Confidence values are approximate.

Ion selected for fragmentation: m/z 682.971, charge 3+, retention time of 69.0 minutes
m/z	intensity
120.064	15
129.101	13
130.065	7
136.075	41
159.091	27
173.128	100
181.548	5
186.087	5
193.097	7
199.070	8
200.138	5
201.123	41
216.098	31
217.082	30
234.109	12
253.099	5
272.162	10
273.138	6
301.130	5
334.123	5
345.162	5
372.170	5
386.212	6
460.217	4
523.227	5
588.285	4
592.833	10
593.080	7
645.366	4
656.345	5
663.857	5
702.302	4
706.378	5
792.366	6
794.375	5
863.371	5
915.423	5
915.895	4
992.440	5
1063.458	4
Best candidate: SLANWM[+15.9949]C[+57.0215]LAKWESGYNT (confidence 0.90)
Modified residues: oxidation on M6 and carbamidomethylation on C7
Calculated mass: 2045.8975 Da
Cleavages seen: 6 of 16
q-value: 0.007
Observed mass: 2045.891 Da
Fragment matches:
  120.064 y(1)
  136.075 imm Y
  159.091 imm W
  173.128 a(2)
  186.087 int. AN
  200.138 int. AK
  201.123 b(2)
  216.098 y(2)-H2O
  217.082 y(2)-NH3
  234.109 y(2)
  272.162 b(3)
  301.130 int. NW
  334.123 int. WM[+15.9949]
  345.162 int. C[+57.0215]LA
  702.302 b(6)-NH3
  992.440 b(8)
  1063.458 b(9)

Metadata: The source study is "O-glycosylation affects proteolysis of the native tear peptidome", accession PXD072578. Taxonomy: Homo sapiens. Experimental condition: material: tear fluid; extract: endogenous peptides (10 kDa filtrate). No protease was used to prepare these peptides. The spectra come from Orbitrap Eclipse, and fragmentation was by HCD.